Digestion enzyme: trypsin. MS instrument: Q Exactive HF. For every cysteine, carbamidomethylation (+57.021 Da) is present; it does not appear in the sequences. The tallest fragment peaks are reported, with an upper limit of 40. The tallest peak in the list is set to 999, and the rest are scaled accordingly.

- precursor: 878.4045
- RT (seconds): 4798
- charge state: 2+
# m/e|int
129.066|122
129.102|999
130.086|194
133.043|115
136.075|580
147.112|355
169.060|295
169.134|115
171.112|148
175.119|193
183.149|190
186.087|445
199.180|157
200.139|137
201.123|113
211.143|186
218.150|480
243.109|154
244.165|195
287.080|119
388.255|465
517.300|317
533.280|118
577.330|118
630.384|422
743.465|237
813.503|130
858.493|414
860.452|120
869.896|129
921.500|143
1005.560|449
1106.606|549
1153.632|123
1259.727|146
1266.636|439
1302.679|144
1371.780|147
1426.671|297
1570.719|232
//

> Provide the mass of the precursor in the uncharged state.
The calculation (m/z − 1.00728) × 2 returns 1754.794 Da.

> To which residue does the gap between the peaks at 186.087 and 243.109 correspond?
They sit 57.022 apart, and that matches glycine (G) (residue mass 57.021).

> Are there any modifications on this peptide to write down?
No reportable modification.

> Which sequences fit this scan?
GQGSCCTFDILEGIAK
Probability: 0.99
Other possibilities: none

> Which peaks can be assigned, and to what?
129.102  y(1)-H2O
130.086  y(1)-NH3
133.043  immonium C(cam)
147.112  y(1)
169.060  b(2)-NH3
171.112  int GI
186.087  b(2)
200.139  y(2)-H2O
201.123  y(2)-NH3
218.150  y(2)
243.109  b(3)
388.255  y(4)
517.300  y(5)
630.384  y(6)
743.465  y(7)
858.493  y(8)
869.896  precursor-NH3++
1005.560  y(9)
1106.606  y(10)
1266.636  y(11)
1426.671  y(12)
1570.719  y(14)

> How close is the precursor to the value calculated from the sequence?
Compared with the calculated m/z (878.4057), the error amounts to -1.3 ppm.